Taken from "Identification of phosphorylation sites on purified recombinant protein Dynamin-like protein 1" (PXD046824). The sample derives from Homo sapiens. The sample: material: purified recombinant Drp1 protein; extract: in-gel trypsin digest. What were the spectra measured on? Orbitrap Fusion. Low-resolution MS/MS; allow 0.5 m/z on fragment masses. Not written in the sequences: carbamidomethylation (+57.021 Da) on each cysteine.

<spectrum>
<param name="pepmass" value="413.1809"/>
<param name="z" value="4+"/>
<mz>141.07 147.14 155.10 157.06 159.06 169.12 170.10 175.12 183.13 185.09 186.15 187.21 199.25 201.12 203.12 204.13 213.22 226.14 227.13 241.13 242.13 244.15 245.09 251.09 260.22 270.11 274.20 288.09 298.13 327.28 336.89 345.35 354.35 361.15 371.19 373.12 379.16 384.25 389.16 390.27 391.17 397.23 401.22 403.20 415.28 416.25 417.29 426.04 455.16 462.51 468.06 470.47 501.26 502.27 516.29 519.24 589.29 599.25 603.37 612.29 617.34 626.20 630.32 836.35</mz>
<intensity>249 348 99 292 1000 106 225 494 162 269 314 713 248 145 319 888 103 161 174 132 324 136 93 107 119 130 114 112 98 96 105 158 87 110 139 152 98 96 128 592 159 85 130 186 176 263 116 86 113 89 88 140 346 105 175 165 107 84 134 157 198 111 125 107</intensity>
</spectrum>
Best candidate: DGAM(ox)FERSQQS(ph)LGK
Probability: 75%
Also possible: DGAM(ox)FERS(ph)QQSLGK [25%]
Observed mass: 1648.694 Da
Assignments, taking the likeliest candidate: 147.14 is y(1); 204.13 is y(2); 159.06 is y(3) 2+; 612.29 is y(5); 630.32 is y(10) 2+; 244.15 is b(3); 186.15 is y(2)-H2O; 155.10 is b(2)-H2O; 226.14 is b(3)-H2O; 373.12 is b(4)-H2O